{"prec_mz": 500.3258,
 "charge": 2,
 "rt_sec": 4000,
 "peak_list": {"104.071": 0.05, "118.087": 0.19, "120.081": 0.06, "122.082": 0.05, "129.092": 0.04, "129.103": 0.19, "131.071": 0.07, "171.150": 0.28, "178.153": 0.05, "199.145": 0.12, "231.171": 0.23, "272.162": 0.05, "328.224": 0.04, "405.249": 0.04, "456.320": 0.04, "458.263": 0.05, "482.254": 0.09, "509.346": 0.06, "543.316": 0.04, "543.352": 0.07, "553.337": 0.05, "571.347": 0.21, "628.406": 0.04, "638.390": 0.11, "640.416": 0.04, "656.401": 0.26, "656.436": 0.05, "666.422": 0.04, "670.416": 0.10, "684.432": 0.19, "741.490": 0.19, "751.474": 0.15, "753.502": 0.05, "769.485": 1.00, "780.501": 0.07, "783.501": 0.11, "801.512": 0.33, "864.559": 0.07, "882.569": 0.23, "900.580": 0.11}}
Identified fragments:
  118.087 y1
  231.171 y2
  801.512 y7
  900.580 y8
  199.145 b2
  543.316 b5
  272.162 b5 2+
  656.401 b6
  769.485 b7
  882.569 b8
  783.501 y7-H2O
  638.390 b6-H2O
  751.474 b7-H2O
  864.559 b8-H2O
  171.150 a2
  628.406 a6
  741.490 a7
  328.224 int. TLL
  456.320 int. KTLL
  458.263 int. DKTL
ID: VVDKTLLLV
Confidence in the match: confident, 99%
Also possible: n/a
Elemental formula: C47H86N10O13; Theoretical neutral mass: 998.6376 Da; Precursor mass error: -0.5 ppm; Intensity explained: 70%; Protein: Uncharacterized protein C11orf24 (C11orf24, Q96F05); Measured neutral mass: 998.637 Da

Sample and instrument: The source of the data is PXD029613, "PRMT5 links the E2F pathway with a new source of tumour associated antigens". Organism of origin: Homo sapiens. Sample conditions: strain: HCT116; material: colon cancer cells. Protease treatment was omitted before the peptides were measured. Spectrometer: Orbitrap Fusion Lumos.